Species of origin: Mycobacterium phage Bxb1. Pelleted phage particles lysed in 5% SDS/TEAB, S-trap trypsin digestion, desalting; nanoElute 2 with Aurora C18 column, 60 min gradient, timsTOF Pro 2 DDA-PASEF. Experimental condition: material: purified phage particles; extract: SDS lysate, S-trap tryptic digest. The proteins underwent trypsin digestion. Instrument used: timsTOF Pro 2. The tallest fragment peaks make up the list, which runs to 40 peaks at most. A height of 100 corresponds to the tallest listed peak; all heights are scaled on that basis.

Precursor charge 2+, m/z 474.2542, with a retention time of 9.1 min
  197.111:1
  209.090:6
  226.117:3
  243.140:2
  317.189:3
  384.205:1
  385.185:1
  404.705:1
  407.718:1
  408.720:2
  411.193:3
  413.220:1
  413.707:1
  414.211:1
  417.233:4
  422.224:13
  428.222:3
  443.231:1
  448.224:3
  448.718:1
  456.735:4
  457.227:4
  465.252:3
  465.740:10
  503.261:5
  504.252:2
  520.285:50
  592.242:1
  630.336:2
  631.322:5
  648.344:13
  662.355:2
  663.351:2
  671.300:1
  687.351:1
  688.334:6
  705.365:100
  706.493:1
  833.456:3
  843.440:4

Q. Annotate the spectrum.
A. {"y4": 520.285, "y5 +Q": 648.344, "y6 +G": 705.365, "y7 +K": 833.456, "y7^2": 417.233, "b4": 428.222, "y4-NH3": 503.261, "y5-H2O": 630.336, "y5-NH3": 631.322, "y6-H2O": 687.351, "y6-NH3": 688.334, "y7-NH3^2": 408.720, "b2-NH3": 226.117, "b4-NH3": 411.193, "p-H2O^2": 465.252, "p-NH3^2": 465.740}

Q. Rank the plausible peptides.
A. NKGQPFTR (0.99)